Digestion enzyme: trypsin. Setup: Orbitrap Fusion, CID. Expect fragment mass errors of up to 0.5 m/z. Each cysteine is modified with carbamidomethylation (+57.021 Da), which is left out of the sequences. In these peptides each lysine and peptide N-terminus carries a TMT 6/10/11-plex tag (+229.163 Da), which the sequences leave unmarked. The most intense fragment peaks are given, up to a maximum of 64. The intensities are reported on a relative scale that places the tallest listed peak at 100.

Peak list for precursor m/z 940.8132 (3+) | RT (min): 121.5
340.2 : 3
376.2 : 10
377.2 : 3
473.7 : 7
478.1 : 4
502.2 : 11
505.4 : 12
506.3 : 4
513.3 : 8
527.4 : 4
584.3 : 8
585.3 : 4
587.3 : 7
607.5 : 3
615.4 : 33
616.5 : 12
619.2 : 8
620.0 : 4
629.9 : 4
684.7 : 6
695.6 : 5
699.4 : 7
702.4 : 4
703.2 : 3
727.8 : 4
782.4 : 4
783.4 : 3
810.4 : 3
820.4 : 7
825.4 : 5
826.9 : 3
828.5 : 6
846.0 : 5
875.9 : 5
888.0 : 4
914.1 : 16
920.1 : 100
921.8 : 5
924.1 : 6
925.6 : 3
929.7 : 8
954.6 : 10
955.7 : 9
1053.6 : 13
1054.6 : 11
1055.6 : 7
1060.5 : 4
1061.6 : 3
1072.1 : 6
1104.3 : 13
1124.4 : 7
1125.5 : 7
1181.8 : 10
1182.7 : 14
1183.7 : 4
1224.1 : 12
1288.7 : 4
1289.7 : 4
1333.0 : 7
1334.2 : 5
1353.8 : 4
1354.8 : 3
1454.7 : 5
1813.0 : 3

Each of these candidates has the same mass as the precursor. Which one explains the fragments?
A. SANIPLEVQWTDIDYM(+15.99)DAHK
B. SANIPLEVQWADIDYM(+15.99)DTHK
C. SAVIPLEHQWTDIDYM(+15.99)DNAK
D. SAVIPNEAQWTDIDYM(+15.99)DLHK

Selected: A, SANIPLEVQWTDIDYM(+15.99)DAHK. Matched fragment ions of the b and y series: 16 for A, 11 for B, 4 for C and 4 for D.

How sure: 0.99
Fragment annotation: 376.2 (y1), 513.3 (y2), 584.3 (y3), 699.4 (y4), 505.4 (y6^2), 1124.4 (y7), 619.2 (y8^2), 727.8 (y10^2), 820.4 (y11^2), 502.2 (b3), 615.4 (b4), 825.4 (b6), 954.6 (b7), 1053.6 (b8), 1181.8 (b9), 587.3 (a4), 377.2 (y1+i), 616.5 (b4+i), 1054.6 (b8+i)